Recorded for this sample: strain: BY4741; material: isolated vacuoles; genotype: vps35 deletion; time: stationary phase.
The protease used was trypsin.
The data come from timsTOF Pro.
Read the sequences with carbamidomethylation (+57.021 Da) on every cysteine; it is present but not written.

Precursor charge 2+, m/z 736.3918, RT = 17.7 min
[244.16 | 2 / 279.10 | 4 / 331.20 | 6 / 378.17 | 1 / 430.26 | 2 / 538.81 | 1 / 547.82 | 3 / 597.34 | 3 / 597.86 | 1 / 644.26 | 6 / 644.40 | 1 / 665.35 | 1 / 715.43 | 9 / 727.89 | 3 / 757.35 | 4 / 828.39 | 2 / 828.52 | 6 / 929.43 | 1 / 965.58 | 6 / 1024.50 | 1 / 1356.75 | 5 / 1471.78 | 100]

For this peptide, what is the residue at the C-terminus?
Lysine (K)

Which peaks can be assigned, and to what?
244.16 = y2, 279.10 = b2, 331.20 = y3, 378.17 = b3, 430.26 = y4, 538.81 = y10-18^2, 547.82 = y10^2, 597.34 = y11^2, 644.26 = b5, 644.40 = y6, 715.43 = y7, 727.89 = parent-17^2, 757.35 = b6, 828.39 = b7, 828.52 = y8, 929.43 = b8, 965.58 = y9, 1024.50 = b9-18, 1356.75 = y12, 1471.78 = parent

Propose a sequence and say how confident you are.
1) DYVEHIATLVSPK, confident

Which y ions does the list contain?
y2, y3, y4, y6, y7, y8, y9, y10, y11 and y12.